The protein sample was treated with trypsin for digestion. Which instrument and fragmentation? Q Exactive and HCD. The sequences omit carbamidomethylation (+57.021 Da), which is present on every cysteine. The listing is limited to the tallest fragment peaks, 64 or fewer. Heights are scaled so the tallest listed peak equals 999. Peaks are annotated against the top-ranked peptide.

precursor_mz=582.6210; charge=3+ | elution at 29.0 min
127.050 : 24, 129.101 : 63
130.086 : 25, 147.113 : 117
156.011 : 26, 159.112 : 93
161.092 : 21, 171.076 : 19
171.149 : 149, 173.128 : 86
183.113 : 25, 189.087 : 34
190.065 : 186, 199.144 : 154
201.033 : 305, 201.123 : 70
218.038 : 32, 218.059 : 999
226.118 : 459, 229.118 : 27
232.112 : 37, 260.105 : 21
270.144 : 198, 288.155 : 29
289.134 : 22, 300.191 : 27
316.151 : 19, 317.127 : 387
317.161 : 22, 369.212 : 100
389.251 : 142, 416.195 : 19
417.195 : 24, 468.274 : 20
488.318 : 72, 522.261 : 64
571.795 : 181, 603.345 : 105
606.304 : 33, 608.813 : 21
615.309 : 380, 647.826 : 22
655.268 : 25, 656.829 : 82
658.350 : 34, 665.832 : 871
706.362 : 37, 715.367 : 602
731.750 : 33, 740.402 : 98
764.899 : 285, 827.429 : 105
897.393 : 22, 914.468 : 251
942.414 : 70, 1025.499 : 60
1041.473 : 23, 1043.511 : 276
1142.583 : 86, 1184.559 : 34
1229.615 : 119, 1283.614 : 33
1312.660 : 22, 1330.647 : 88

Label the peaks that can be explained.
y1 147.113, y2 389.251, y3 488.318, y4 603.345, y5 740.402, y6 827.429, y7 914.468, y8 1043.511, y8^2 522.261, y9 1142.583, y9^2 571.795, y10 1229.615, y10^2 615.309, y11 1330.647, y11^2 665.832, y12^2 715.367, y13^2 764.899, b2 218.059, b3 317.127, b4 416.195, y1-H2O 129.101, y1-NH3 130.086, y8-H2O 1025.499, y10-H2O^2 606.304, y11-H2O^2 656.829, y12-H2O^2 706.362, a2 190.065, a3 289.134, int TS-CO 161.092, int TS-H2O 171.076, int VV-CO 171.149, int VT-CO 173.128, int VT-H2O 183.113, int TS 189.087, int VV 199.144, int VT 201.123, int VE 229.118, int CV-CO 232.112, int CV 260.105, int VTS-H2O 270.144, int VTS 288.155, int VVT 300.191, int SVE 316.151, int TSVE 417.195

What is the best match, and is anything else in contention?
- GCVVTSVESSHDVK[GG]K (very high)

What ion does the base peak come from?
The peak at m/z 218.059 comes from b2, that is, the first 2 residues (GC), charge 1+.

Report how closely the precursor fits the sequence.
theoretical_mz=582.6211; error=-0.1 ppm.

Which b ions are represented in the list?
b2, b3 and b4.

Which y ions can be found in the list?
y1, y2, y3, y4, y5, y6, y7, y8, y9, y10, y11, y12 and y13.